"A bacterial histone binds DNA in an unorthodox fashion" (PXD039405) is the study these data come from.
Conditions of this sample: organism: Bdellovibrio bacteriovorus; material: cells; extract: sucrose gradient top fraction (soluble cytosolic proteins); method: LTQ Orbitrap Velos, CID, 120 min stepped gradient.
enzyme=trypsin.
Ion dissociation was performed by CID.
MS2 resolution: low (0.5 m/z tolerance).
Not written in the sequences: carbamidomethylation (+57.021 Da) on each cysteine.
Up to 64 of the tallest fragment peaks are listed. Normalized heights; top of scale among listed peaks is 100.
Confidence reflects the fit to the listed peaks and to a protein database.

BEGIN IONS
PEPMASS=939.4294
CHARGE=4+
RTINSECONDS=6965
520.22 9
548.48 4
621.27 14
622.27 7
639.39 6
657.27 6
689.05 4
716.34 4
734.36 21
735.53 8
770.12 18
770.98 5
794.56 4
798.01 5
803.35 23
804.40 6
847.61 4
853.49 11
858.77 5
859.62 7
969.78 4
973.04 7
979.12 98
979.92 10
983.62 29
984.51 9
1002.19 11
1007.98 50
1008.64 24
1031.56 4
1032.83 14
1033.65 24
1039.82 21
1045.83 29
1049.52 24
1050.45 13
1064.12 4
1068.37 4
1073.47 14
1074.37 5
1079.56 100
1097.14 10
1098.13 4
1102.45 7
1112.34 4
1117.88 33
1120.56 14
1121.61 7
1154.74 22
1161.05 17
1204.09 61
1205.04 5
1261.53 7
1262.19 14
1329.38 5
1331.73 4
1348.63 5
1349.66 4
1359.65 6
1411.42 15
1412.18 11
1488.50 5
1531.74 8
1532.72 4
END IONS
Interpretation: GRDEAQPMGDDAHSAMPAQVQDVDLADISLTDEEK 0.99
PTMs: none; Precursor mass error: +4.0 ppm; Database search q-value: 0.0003; Organism: Bdellovibrio bacteriovorus; Neutral mass: 3753.688 Da; Order not fixed by the main ion series: G1-Q6, P7-Q19, E33-K35
Peak assignments:
1079.56,b31+++
979.12,b28+++
1204.09,b23++
1007.98,b29+++
1117.88,b32+++
983.62,b19++
1045.83,b30+++
1049.52,y9
803.35,y7-H2O or b23+++
1154.74,b22++
734.36,y6
770.12,b15++ or b22+++
1411.42,b27++
1120.56,y10
621.27,y5
1032.83,b20++
1050.45,y9 isotope
1097.14,b21++
520.22,y4
735.53,y6 isotope
1102.45,y10-H2O
1121.61,y10 isotope
1261.53,b24++
639.39,b6-H2O
657.27,b6
1348.63,y12
716.34,y6-H2O
1031.56,y9-H2O
1331.73,y12-NH3